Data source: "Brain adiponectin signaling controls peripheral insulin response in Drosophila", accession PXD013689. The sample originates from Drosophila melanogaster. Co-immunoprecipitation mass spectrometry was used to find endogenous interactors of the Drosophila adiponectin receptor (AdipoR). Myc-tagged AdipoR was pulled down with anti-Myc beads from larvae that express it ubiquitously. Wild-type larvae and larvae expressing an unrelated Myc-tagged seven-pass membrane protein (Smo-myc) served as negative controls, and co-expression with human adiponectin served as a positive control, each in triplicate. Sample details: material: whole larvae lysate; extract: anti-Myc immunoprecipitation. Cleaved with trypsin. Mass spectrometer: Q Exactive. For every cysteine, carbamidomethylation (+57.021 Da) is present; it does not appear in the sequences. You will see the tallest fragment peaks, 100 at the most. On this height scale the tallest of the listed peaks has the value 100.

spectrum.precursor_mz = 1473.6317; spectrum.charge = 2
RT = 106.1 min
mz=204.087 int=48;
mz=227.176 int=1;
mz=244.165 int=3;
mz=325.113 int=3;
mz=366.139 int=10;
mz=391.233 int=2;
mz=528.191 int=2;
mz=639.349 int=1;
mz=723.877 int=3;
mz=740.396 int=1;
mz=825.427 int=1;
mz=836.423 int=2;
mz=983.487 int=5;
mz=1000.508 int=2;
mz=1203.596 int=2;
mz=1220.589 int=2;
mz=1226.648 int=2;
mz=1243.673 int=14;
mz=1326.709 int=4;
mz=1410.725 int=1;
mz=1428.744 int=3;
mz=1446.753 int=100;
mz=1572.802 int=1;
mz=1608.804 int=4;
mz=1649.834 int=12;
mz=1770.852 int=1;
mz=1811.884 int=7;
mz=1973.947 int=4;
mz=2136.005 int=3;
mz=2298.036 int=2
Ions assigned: 244.165 y(2) | 391.233 y(3) | 639.349 y(5) | 740.396 y(6) | 227.176 b(2) | 1000.508 b(8) | 836.423 b(7)-NH3 | 983.487 b(8)-NH3 | 204.087 ox HexNAc | 366.139 ox HexHexNAc | 528.191 ox Hex2HexNAc | 723.877 Y1 2+ | 1243.673 Y0 | 1446.753 Y1 | 1649.834 Y2 | 1811.884 Y3 | 1973.947 Y4
Suggested sequence: ILYN[Glycan:HexNAc2Hex8]TTFFPK [strong, 90%]
Calculated mass: 2945.2462 Da; Matched intensity: 88%; Backbone bonds with an ion: 5 of 9; From protein: Protein smoothened (smo, P91682); Protein positions: 181-190; Protein's organism: Drosophila melanogaster; Residues the ladder does not order: Y3-N4, T6-F7, P9-K10